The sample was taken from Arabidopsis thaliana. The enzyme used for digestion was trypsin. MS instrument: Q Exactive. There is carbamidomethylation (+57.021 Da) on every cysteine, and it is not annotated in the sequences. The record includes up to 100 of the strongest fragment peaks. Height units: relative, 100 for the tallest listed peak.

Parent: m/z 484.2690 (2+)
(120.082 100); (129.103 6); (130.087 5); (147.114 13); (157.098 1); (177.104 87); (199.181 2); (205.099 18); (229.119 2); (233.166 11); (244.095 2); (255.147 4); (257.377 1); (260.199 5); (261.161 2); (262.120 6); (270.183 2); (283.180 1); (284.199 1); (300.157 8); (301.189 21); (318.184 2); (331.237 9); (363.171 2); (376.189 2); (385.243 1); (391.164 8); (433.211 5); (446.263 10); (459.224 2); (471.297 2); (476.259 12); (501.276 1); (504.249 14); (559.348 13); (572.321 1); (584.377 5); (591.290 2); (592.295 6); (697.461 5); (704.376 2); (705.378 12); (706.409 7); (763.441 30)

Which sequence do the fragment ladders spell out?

The precursor at m/z 484.2690, charge 2+, has a neutral mass of 966.523 Da.

The y-ion series, read from the C-terminus, with a start of 19.018 (water plus a proton):
y1 147.114: +128.096 = K
y2 260.199: +113.085 = L/I
y3 331.237: +71.038 = A
y4 446.263: +115.026 = D
y5 559.348: +113.085 = L/I
y7 763.441: +204.093 = a gap that fits F + G (order open)
From the last y ion to the whole peptide (MH+): 204.09 = a gap that fits F + G (order open)

The b series is read from the N-terminus and starts from a proton (1.007):
b2 205.099: +204.092 = a gap that fits F + G (order open)
b3 262.120: +57.021 = G

From b 262.120, y 559.348 and the neutral mass: 147.07 = F

What the steps support is [204.092 Da]GFLDALK; they leave the rest open. Each L may be isoleucine.

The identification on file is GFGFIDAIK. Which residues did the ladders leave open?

204.092: GF, 204.090 by calculation
Calculated mass 966.517 Da; observed 966.523 Da.

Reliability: 99%
Fragment matches: 120.082 [immonium F], 177.104 [a(2)], 763.441 [y(7)], 205.099 [b(2)], 147.114 [y(1)], 559.348 [y(5)], 233.166 [internal FI-CO], 446.263 [y(4)], 331.237 [y(3)], 300.157 [internal IDA], 129.103 [y(1)-H2O], 262.120 [b(3)], 433.211 [internal GFID], 260.199 [y(2)], 130.087 [y(1)-NH3], 261.161 [internal FI], 229.119 [internal ID], 376.189 [internal FID], 318.184 [internal GFI]